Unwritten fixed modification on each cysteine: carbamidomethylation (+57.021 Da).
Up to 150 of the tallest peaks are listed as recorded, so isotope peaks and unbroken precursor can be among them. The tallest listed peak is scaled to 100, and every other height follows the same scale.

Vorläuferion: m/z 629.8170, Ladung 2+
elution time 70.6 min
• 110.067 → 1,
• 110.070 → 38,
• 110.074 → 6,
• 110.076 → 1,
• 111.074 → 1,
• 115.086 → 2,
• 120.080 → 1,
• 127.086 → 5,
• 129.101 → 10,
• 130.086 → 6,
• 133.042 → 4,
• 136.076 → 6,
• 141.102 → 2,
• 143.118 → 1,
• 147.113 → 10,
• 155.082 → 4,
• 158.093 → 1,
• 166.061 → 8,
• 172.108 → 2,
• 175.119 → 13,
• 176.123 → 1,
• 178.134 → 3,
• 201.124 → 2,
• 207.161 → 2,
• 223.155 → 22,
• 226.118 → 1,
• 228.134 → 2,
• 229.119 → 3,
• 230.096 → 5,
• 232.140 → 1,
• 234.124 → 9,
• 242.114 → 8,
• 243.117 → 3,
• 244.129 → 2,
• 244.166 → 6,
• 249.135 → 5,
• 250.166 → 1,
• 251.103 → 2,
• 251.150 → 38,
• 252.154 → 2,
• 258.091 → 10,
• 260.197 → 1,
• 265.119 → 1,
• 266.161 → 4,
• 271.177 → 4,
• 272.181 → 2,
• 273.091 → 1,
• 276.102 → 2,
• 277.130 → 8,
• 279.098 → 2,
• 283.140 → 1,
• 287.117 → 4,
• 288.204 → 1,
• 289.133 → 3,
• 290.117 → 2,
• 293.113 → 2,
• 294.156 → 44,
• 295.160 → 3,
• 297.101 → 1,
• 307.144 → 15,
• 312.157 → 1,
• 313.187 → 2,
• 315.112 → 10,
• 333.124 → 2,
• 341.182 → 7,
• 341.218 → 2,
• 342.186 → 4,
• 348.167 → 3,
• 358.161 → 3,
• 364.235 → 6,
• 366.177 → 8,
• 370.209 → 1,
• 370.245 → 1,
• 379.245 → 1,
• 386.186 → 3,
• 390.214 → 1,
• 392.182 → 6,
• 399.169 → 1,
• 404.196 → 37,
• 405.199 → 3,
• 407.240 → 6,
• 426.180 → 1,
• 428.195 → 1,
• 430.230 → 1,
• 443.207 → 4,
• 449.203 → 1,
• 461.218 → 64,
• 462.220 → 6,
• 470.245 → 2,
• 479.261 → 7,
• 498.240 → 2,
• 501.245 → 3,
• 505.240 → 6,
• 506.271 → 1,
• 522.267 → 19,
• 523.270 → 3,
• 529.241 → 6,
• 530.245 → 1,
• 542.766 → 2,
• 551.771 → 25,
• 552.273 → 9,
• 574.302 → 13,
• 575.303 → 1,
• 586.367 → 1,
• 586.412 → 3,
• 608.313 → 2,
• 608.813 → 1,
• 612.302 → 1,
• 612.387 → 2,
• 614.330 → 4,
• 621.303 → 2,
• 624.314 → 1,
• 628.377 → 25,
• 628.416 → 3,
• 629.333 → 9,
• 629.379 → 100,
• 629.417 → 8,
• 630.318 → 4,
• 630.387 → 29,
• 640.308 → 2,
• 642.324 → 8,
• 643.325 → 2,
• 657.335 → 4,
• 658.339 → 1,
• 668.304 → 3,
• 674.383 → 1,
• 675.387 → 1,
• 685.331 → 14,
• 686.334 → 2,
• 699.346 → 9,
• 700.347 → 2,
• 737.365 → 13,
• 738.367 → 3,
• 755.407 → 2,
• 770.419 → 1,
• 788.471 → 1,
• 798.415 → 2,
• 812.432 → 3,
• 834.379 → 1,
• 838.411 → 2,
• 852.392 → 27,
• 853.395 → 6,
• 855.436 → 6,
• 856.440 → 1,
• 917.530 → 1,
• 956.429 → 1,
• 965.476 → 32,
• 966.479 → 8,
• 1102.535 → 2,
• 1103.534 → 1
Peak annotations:
y1 +K 147.113
y2 +C 307.144
y3 +P 404.196
y4 +G 461.218
y5 +I 574.302
y6 +Y 737.365
y7 +D 852.392
y8 +L 965.476
y9 +H 1102.535
y9(2+) 551.771
b2 +[+43.0058]-LH 294.156
b3 +L 407.240
b4 +D 522.267
b5 +Y 685.331
b6 +I 798.415
b7 +G 855.436
y1-NH3 130.086
y2-H2O 289.133
y2-NH3 290.117
y3-H2O 386.186
y4-H2O 443.207
y7-H2O 834.379
y9-H2O(2+) 542.766
a1 129.101
a2 266.161
a3 379.245
a5 657.335
a6 770.419
precursor-NH3(2+) 621.303
internal GP-CO 127.086
internal GP 155.082
internal LD-CO 201.124
internal HL-CO 223.155
internal LD 229.119
internal PC-CO 230.096
internal DY-CO 251.103
internal HL 251.150
internal PC 258.091
internal DY 279.098
internal GPC 315.112
internal HLD 366.177
internal LDY 392.182
internal IGPC 428.195
internal DYIG 449.203
internal HLDY 529.241
Imm-H 110.070
Imm-C(cam) 133.042
Imm-Y 136.076
Imm-H isotope 111.074
internal HL isotope 252.154
b2 isotope 295.160
y3 isotope 405.199
y4 isotope 462.220
b4 isotope 523.270
internal HLDY isotope 530.245
y9(2+) isotope 552.273
y5 isotope 575.303
a5 isotope 658.339
b5 isotope 686.334
y6 isotope 738.367
y7 isotope 853.395
b7 isotope 856.440
y8 isotope 966.479
y9 isotope 1103.534
Match: [+43.0058]-LHLDYIGPCK
Posterior probability: 0.99
Chemical formula: C56H87N15O16S
Calculated mass: 1257.6176 Da
Precursor error: +1.5 ppm
Intensity explained: 60%
Source protein: SPARC (SPARC, P09486)
Location: 141-150

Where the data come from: This sample is of Homo sapiens origin. Sample details: clinical group: histologically normal; time: fetal; material: placenta; extract: basic reversed-phase peptide fractionation; method: basic reversed-phase fractionation, LTQ Orbitrap Elite; fraction: 22. For digestion, trypsin was used. The technique used to fragment the peptides was HCD.